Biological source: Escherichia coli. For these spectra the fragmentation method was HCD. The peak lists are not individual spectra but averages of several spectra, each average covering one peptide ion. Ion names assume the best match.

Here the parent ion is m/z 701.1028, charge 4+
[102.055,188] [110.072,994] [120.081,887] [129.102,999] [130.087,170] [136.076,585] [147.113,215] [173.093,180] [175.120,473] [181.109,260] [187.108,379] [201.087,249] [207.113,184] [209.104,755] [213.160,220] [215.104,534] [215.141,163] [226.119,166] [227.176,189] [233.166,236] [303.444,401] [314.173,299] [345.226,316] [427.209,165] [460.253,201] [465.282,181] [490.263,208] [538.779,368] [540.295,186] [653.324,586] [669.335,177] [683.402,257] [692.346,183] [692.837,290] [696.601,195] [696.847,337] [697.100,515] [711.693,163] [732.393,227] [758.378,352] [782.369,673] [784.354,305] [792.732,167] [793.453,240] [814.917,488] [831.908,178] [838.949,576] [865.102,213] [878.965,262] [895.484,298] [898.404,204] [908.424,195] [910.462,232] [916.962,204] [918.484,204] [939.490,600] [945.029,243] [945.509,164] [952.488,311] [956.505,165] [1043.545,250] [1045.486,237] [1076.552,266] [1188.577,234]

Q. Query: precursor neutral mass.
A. With 1.00728 as the proton mass, (m/z − 1.00728) × 4 = 2800.382 Da.

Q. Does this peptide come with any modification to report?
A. No modifications to list.

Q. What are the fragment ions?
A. {"175.120": "y1", "490.263": "y4", "653.324": "y5", "782.369": "y6", "910.462": "y7", "758.378": "y12++", "814.917": "y13++", "878.965": "y14++", "711.693": "y17+++", "865.102": "y21+++", "209.104": "b2", "427.209": "b4", "540.295": "b5", "669.335": "b6", "898.404": "b8", "181.109": "a2", "696.601": "precursor-H2O++++", "696.847": "precursor-NH3++++", "187.108": "internal SV", "227.176": "internal IL", "102.055": "E immonium", "110.072": "H immonium", "120.081": "F immonium", "136.076": "Y immonium", "697.100": "precursor-NH3++++ isotope"}

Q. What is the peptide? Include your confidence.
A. HAAFLEDNFKILSQYNKEYSVER, almost certain, 99%

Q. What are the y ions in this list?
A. y1, y4, y5, y6, y7, y12, y13, y14, y17 and y21.